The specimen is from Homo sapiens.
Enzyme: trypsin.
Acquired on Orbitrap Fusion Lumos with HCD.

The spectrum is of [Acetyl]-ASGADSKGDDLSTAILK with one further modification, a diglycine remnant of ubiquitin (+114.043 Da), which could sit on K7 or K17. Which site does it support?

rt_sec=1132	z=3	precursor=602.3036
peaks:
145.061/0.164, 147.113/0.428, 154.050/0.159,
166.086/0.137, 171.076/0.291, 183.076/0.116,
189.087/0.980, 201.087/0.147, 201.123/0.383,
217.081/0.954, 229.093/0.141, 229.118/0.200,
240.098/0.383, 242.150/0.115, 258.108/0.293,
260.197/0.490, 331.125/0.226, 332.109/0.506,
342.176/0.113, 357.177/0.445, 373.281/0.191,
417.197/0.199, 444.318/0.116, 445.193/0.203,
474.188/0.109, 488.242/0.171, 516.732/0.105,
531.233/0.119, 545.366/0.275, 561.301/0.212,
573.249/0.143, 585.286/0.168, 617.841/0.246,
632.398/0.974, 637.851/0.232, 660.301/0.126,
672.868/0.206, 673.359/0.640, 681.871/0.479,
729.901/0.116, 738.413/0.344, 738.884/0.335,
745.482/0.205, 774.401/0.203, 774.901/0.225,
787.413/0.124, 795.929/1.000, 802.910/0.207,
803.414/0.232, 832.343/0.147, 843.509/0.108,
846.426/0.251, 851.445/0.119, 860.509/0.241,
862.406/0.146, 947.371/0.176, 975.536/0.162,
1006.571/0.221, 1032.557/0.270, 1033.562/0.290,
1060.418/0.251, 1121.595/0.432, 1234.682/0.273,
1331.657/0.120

Site: K7. Peptide: [Acetyl]-ASGADSK[GG]GDDLSTAILK. K7 accounts for y1 at 147.113, y2 at 260.197 and y6 at 632.398, which K17 cannot do.

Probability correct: 99%
Annotated peaks: 147.113 = y1 | 260.197 = y2 | 373.281 = y3 | 444.318 = y4 | 545.366 = y5 | 632.398 = y6 | 745.482 = y7 | 860.509 = y8 | 975.536 = y9 | 1032.557 = y10 | 637.851 = y11^2 | 738.884 = y13^2 | 774.401 = y14^2 | 802.910 = y15^2 | 846.426 = y16^2 | 201.087 = b2 | 258.108 = b3 | 1060.418 = b10 | 183.076 = b2-H2O | 240.098 = b3-H2O | 331.125 = int SGAD | 417.197 = int DLST | 774.901 = y14^2 iso1 | 803.414 = y15^2 iso1 | 1033.562 = y10 iso1